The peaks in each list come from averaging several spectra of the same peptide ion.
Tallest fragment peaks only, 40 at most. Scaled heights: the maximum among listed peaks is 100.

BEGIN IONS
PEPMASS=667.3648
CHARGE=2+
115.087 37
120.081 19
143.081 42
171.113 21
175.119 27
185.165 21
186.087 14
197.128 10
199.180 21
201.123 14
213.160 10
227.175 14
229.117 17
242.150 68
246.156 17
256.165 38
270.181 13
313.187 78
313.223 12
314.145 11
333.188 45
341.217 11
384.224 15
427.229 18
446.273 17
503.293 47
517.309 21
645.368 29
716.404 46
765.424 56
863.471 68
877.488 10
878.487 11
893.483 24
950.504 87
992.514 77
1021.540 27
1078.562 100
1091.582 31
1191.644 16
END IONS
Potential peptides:
  [+43.0058]-VIGAGQVYGLSAR, 99%
Molecular formula: C58H96N18O18
Cleavages seen: 11 of 12
From protein: Glucans biosynthesis protein G (mdoG, P33136)
Species: Escherichia coli
Order taken from the database: V7-Y8
Fragment matches: 175.119 (y1), 246.156 (y2), 333.188 (y3), 446.273 (y4), 503.293 (y5), 765.424 (y7), 893.483 (y8), 950.504 (y9), 1021.540 (y10), 1078.562 (y11), 1191.644 (y12), 143.081 (b1), 256.165 (b2), 313.187 (b3), 384.224 (b4), 115.087 (a1), 171.113 (internal-IG), 186.087 (internal-GQ), 201.123 (internal-LS), 242.150 (internal-IGA), 314.145 (internal-GAGQ)

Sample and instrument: Sample source (organism): Escherichia coli. Fragmentation: HCD.